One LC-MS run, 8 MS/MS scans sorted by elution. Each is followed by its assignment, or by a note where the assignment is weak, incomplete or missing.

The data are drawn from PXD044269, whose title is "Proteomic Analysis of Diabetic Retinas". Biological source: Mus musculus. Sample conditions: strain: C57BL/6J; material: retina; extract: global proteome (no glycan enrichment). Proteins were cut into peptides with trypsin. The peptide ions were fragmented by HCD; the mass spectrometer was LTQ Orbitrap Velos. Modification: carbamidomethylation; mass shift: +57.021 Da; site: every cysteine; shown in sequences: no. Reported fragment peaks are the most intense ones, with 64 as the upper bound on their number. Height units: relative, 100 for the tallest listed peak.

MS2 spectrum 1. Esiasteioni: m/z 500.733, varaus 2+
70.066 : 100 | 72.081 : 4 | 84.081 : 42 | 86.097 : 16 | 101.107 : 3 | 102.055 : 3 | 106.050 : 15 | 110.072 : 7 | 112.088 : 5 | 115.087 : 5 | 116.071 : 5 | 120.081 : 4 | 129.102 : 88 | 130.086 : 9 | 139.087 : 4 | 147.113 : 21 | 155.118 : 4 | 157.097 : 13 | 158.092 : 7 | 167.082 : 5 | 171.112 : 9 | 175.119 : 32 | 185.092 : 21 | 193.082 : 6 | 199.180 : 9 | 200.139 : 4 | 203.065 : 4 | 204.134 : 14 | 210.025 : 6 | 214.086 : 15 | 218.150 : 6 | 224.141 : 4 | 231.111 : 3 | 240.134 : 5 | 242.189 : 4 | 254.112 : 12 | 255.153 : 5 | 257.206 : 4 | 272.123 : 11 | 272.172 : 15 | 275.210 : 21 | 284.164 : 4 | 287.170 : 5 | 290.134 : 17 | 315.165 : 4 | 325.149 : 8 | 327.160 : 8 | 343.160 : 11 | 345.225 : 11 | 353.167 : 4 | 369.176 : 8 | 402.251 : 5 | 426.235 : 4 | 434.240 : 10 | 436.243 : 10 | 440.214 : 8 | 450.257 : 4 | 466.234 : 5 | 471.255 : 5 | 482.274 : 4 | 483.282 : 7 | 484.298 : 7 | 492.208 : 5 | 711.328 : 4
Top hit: (-18.01)-EEKPSSAPSS
Confidence: about even
Observed mass: 999.451 Da
What each peak is: 106.050 -> y(1), 193.082 -> y(2), 290.134 -> y(3), 369.176 -> b(3), 466.234 -> b(4), 711.328 -> b(7), 272.123 -> y(3)-H2O, 343.160 -> y(4)-H2O, 440.214 -> internal-PSSAP, 70.066 -> imm. P, 84.081 -> imm. K-NH3, 101.107 -> imm. K, 102.055 -> imm. E

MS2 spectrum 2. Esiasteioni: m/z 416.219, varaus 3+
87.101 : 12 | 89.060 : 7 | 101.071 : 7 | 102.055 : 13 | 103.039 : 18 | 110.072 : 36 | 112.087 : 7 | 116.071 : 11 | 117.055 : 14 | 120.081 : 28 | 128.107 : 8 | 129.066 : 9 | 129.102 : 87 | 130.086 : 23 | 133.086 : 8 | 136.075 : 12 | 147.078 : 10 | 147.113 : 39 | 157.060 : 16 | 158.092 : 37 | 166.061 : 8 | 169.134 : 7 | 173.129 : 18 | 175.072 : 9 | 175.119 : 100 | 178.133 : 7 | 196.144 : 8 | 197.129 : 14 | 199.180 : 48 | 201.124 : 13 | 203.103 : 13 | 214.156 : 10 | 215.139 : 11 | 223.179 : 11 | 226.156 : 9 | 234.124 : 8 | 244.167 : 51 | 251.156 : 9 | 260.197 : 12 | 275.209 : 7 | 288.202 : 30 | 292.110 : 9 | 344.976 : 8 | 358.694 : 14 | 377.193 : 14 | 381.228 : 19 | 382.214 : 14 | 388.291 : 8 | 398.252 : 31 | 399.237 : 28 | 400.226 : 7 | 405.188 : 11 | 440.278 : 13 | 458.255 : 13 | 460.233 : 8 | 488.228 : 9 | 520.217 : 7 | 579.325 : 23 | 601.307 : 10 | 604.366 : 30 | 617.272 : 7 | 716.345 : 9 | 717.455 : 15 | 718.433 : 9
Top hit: ISSDLD(-18.01)GHPVPK
Confidence: less likely
Alternatives: ISSD(-18.01)LDGHPVPK (less likely); ISS(-18.01)DLDGHPVPK (less likely)
Too few site-determining ions to place the modification firmly.
Observed mass: 1245.635 Da
What each peak is under the best match: 147.113 -> y(1), 244.167 -> y(2), 440.278 -> y(4), 201.124 -> b(2), 129.102 -> y(1)-H2O, 130.086 -> y(1)-NH3, 226.156 -> y(2)-H2O, 173.129 -> a(2), 110.072 -> imm. H

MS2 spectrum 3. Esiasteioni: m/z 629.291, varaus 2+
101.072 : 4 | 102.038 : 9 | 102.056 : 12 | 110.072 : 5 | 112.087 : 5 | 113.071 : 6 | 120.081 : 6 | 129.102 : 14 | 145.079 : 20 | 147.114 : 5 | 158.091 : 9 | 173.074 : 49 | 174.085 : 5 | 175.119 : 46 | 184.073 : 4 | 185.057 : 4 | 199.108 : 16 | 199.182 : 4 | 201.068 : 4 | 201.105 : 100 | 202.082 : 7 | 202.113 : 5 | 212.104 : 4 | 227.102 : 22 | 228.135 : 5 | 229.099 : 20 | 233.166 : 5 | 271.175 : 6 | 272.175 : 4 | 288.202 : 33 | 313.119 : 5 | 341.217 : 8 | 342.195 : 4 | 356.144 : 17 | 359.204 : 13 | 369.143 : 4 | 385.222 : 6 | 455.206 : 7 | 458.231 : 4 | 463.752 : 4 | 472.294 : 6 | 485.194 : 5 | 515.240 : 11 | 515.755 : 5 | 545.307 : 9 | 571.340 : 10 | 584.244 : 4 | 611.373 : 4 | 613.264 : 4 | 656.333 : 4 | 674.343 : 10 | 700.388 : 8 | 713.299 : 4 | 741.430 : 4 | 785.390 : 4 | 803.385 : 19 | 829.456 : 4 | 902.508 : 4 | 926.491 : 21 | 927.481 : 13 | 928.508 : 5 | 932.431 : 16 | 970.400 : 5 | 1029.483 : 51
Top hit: no peptide assigned
Observed mass: 1256.567 Da

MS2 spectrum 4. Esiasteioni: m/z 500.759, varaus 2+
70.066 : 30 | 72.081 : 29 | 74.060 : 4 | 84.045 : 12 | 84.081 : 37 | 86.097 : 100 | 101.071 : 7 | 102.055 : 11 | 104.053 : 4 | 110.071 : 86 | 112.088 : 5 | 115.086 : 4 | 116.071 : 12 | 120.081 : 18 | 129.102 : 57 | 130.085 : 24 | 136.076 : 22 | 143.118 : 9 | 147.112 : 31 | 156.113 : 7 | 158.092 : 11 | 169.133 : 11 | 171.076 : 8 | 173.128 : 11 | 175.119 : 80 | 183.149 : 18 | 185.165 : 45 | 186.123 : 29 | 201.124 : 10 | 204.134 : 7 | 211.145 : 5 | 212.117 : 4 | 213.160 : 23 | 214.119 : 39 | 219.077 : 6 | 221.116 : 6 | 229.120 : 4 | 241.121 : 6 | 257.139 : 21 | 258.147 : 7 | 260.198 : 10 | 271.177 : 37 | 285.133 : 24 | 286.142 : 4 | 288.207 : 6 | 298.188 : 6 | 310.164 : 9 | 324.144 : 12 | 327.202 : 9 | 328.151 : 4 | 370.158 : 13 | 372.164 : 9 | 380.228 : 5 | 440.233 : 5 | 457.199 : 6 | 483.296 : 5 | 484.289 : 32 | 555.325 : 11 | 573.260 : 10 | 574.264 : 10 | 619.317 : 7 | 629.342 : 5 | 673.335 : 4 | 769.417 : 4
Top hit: HFSPEE(+14.02)LK
Confidence: less likely
Alternatives: HFSPE(+14.02)ELK (less likely)
Too few site-determining ions to place the modification firmly.
Observed mass: 999.503 Da
What each peak is under the best match: 147.112 -> y(1), 260.198 -> y(2), 629.342 -> y(5), 285.133 -> b(2), 372.164 -> b(3), 129.102 -> y(1)-H2O, 130.085 -> y(1)-NH3, 257.139 -> a(2), 370.158 -> internal-PEE(+14.02), 70.066 -> imm. P, 84.045 -> imm. E-H2O, 84.081 -> imm. K-NH3, 86.097 -> imm. L/I, 102.055 -> imm. E, 110.071 -> imm. H, 120.081 -> imm. F

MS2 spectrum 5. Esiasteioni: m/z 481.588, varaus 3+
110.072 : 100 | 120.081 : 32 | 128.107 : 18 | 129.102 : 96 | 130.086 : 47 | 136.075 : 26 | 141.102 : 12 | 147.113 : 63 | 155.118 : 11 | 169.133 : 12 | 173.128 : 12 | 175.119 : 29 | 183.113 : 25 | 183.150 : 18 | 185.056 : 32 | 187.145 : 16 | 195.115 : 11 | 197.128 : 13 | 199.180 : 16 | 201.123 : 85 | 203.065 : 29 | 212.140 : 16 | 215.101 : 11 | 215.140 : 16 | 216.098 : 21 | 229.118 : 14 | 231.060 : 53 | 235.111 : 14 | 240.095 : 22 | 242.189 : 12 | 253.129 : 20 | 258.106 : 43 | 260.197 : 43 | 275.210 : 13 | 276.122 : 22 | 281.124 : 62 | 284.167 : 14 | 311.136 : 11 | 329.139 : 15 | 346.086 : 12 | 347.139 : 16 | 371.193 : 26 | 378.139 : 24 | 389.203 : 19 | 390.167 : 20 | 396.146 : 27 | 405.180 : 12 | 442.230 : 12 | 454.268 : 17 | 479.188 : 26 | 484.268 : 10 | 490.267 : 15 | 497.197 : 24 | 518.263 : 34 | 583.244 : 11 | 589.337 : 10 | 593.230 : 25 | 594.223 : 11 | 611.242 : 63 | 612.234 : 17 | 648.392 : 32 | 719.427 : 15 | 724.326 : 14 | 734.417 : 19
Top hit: HE(+14.02)DTNLASSTIIK
Confidence: highly likely
Monoisotopic mass: 1441.7413 Da
Protein match: S-arrestin (Sag, P20443)
Observed mass: 1441.742 Da
Residues whose order the peaks leave open: H1-E2, D3-T4, S8-T10
What each peak is: 147.113 -> y(1), 260.197 -> y(2), 187.145 -> y(3)^2, 648.392 -> y(6), 719.427 -> y(7), 281.124 -> b(2), 497.197 -> b(4), 611.242 -> b(5), 724.326 -> b(6), 129.102 -> y(1)-H2O, 130.086 -> y(1)-NH3, 378.139 -> b(3)-H2O, 479.188 -> b(4)-H2O, 240.095 -> b(4)-H2O^2, 593.230 -> b(5)-H2O, 253.129 -> a(2), 583.244 -> a(5), 389.203 -> internal-SSTI, 110.072 -> imm. H

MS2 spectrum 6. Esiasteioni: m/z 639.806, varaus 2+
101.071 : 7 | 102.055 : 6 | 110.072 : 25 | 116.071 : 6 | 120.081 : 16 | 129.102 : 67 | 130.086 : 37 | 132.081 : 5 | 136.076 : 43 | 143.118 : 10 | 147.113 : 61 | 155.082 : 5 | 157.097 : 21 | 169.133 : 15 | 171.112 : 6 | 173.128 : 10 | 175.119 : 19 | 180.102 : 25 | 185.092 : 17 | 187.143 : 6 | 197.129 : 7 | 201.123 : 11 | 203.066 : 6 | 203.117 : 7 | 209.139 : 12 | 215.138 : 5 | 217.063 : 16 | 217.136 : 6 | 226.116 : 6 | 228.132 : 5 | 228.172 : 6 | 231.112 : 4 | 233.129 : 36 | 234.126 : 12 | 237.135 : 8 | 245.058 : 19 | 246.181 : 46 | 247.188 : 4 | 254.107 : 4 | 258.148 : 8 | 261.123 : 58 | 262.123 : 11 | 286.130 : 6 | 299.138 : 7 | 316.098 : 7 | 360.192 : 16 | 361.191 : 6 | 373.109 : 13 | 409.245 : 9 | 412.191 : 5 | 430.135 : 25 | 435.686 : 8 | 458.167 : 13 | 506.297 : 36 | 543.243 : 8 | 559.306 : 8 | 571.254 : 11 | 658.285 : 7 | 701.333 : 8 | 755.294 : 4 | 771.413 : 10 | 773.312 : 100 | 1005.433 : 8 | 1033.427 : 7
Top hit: M(+15.99)D(-18.01)VGGLSDPYVK
Confidence: highly likely
Monoisotopic mass: 1277.5962 Da
Observed mass: 1277.597 Da
Residues whose order the peaks leave open: M1-D2, V3-G5
What each peak is: 147.113 -> y(1), 246.181 -> y(2), 409.245 -> y(3), 506.297 -> y(4), 245.058 -> b(2), 458.167 -> b(5), 571.254 -> b(6), 658.285 -> b(7), 773.312 -> b(8), 1033.427 -> b(10), 129.102 -> y(1)-H2O, 130.086 -> y(1)-NH3, 228.172 -> y(2)-H2O, 217.063 -> a(2), 1005.433 -> a(10), 228.132 -> internal-GGL, 360.192 -> internal-PYV, 136.076 -> imm. Y

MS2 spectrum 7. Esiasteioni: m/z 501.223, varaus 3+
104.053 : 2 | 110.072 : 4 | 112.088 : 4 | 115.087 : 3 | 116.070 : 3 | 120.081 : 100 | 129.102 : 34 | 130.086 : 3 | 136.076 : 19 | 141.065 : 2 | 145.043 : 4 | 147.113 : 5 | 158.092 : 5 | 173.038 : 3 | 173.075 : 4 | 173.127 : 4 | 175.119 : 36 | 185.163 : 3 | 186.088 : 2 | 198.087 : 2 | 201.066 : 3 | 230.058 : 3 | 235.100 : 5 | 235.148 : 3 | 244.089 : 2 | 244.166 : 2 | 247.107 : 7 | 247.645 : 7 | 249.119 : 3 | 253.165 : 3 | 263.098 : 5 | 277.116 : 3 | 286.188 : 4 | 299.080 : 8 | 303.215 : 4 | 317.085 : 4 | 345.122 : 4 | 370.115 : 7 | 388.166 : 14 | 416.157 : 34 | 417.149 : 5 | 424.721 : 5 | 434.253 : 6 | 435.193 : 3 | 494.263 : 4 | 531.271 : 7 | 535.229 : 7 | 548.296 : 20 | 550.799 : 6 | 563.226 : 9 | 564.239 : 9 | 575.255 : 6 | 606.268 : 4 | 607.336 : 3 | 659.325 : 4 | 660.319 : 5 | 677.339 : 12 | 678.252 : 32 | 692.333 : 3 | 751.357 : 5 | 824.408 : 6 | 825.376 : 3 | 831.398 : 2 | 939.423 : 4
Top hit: M(+15.99)AGS(-18.01)AFDFENMKR
Confidence: about even
Alternatives: M(+15.99)AGSAFD(-18.01)FENMKR (less likely)
Too few site-determining ions to place the modification firmly.
Observed mass: 1500.647 Da
What each peak is under the best match: 175.119 -> y(1), 303.215 -> y(2), 434.253 -> y(3), 548.296 -> y(4), 677.339 -> y(5), 824.408 -> y(6), 345.122 -> b(4), 416.157 -> b(5), 563.226 -> b(6), 678.252 -> b(7), 158.092 -> y(1)-NH3, 286.188 -> y(2)-NH3, 531.271 -> y(4)-NH3, 659.325 -> y(5)-H2O, 201.066 -> b(2)-H2O, 388.166 -> a(5), 535.229 -> a(6), 141.065 -> internal-S(-18.01)A, 198.087 -> internal-AGS(-18.01), 277.116 -> internal-FE, 104.053 -> imm. M, 112.088 -> imm. R-NH3, 120.081 -> imm. F

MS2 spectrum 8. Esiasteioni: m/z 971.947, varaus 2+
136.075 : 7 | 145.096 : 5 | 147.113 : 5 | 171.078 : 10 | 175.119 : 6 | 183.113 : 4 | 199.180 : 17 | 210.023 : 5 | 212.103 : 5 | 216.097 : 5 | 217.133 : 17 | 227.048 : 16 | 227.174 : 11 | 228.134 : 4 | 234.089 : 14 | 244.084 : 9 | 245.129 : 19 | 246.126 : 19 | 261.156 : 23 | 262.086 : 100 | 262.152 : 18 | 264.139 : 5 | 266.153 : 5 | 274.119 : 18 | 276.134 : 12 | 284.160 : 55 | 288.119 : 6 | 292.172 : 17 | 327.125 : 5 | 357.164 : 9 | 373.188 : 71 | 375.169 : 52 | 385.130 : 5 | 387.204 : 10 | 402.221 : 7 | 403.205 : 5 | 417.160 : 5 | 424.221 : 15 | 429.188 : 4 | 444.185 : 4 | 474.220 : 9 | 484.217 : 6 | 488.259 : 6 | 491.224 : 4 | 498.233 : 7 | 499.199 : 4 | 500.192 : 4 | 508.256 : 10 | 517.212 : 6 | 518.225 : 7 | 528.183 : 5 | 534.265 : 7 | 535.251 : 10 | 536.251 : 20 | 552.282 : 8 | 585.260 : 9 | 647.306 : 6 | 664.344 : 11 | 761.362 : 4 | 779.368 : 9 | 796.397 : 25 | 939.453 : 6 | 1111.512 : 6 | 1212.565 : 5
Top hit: TCLLNETGDE(+14.02)PFQYKN
Confidence: highly likely
Monoisotopic mass: 1941.8778 Da
Observed mass: 1941.879 Da
Residues whose order the peaks leave open: T1-C2, N5-E6, G8-D9, P11-F12, K15-N16
What each peak is: 261.156 -> y(2), 424.221 -> y(3), 552.282 -> y(4), 796.397 -> y(6), 939.453 -> y(7), 1111.512 -> y(9), 1212.565 -> y(10), 262.086 -> b(2), 375.169 -> b(3), 488.259 -> b(4), 534.265 -> y(4)-H2O, 535.251 -> y(4)-NH3, 779.368 -> y(6)-NH3, 357.164 -> b(3)-H2O, 585.260 -> b(5)-NH3, 234.089 -> a(2), 288.119 -> internal-ETG, 373.188 -> internal-PFQ, 417.160 -> internal-TGDE(+14.02), 536.251 -> internal-PFQY, 664.344 -> internal-PFQYK, 136.075 -> imm. Y